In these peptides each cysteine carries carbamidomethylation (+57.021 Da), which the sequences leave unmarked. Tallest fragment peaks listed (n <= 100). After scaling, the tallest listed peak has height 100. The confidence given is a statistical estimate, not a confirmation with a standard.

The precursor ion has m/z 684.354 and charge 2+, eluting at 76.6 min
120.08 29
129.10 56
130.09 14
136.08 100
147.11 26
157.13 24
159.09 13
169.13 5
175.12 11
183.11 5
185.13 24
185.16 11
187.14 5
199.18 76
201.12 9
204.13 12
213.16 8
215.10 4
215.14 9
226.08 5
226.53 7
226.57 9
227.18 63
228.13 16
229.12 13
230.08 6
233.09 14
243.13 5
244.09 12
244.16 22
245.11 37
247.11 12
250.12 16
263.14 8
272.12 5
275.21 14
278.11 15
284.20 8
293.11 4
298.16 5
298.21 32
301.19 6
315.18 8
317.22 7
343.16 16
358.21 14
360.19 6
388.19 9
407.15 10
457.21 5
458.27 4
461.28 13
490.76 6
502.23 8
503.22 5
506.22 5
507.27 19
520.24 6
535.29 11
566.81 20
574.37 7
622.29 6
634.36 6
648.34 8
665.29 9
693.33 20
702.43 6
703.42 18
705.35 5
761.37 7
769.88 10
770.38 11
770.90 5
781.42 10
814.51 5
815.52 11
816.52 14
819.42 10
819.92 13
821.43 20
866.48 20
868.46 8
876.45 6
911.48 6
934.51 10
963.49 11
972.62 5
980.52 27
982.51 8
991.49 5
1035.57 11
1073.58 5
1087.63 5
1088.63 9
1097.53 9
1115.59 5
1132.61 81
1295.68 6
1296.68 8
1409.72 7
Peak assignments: 129.10: y1-H2O, 130.09: y1-NH3, 136.08: imm. Y, 147.11: y1, 159.09: imm. W, 247.11: a2, 275.21: y2, 360.19: a3, 388.19: b3, 407.15: int. NYE, 461.28: y3, 490.76: y7^2, 502.23: b4, 520.24: int. INYE, 574.37: y4, 665.29: b5, 703.42: y5, 866.48: y6, 963.49: y7-NH3, 980.52: y7
Call: (pyro)-QYINYELWKK
Conf.: 0.99
Also possible: none found
PTMs: cyclisation to pyroglutamate on the N-terminus
Molecular formula: C67H94N14O17
Calculated mass: 1366.6921 Da
Backbone bonds with an ion: 7 of 9
Species: Fervidobacterium pennivorans
Likely interfering peptide: LLAIVENYPTLKADANFR (3+), giving 175.12: y1, 227.18: b2, 298.21: b3, 507.27: y4, 622.29: y5, 693.33: y6, 821.43: y7, 934.51: y8, 1035.57: y9, 1132.61: y10, 1409.72: y12

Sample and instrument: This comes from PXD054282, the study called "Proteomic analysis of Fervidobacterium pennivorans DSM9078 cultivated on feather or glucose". The biological material was derived from Fervidobacterium pennivorans DSM 9078. Experimental condition: strain: DSM 9078; genome: CP003260. Protease for the digest: trypsin. Mass spectrometer used: Orbitrap Exploris 480.